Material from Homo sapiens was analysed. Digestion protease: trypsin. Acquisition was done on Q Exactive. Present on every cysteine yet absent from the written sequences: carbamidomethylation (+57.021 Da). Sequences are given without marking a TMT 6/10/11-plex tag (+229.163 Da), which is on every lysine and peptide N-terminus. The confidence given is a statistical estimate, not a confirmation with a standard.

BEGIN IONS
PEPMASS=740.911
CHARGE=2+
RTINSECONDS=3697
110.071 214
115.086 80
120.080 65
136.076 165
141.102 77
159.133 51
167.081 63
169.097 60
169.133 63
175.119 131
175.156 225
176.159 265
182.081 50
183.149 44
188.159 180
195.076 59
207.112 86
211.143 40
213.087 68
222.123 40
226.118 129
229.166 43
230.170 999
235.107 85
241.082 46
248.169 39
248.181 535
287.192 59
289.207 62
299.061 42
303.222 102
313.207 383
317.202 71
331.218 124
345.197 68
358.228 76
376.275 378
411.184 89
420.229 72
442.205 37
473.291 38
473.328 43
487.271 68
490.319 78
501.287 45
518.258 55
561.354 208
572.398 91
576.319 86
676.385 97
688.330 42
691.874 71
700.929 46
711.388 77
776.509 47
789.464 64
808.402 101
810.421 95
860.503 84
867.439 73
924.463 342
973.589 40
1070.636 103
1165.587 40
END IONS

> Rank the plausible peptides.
{"T[Phospho]PLALDANK": "99%"}

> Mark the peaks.
376.275 y1 +K, 490.319 y2 +N, 561.354 y3 +A, 676.385 y4 +D, 789.464 y5 +L, 860.503 y6 +A, 973.589 y7 +L, 1070.636 y8 +P, 411.184 b1 +T[Phospho], 473.291 y2-NH3, 230.170 whole tag